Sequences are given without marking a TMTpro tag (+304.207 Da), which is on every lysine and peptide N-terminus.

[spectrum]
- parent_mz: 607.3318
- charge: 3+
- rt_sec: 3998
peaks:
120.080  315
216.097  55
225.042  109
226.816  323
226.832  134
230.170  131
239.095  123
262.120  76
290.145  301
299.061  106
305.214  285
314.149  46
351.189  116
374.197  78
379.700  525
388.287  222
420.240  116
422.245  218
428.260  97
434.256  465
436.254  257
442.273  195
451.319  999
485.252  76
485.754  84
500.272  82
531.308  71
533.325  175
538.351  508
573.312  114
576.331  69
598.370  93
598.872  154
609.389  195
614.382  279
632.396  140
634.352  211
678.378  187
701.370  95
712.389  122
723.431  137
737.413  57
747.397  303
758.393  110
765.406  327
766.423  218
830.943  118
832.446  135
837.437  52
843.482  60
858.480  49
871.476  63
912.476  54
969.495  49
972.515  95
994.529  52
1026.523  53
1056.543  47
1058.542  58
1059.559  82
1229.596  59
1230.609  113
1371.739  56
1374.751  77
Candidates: {"EPFSFGGANASK": 0.99}
PTMs: only the fixed ones
Formula: C70[13C]14H128N16[15N]4O24
Intensity explained: 39%
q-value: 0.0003
Observed mass: 1818.974 Da
Residues the ladder does not order: none
Peak labels: 120.080 imm. F, 262.120 int(FGG), 305.214 intact tag, 434.256 b1, 451.319 y1, 531.308 b2, 538.351 y2, 609.389 y3, 678.378 b3, 723.431 y4, 737.413 a4, 747.397 b4-H2O, 765.406 b4, 912.476 b5, 969.495 b6, 1026.523 b7
Probable co-eluting peptide: DIVMKPAAYDHFVGPR, 4+, precursor 606.84. Ions: 428.260 y4, 533.325 b2, 632.396 b3, 712.389 y6, 1229.596 y11

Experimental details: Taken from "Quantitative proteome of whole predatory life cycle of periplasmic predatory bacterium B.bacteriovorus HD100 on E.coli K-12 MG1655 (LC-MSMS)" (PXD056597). The biological material was derived from Bdellovibrio bacteriovorus HD100. The peptides result from digestion with trypsin. What were the spectra measured on? Orbitrap Fusion Lumos.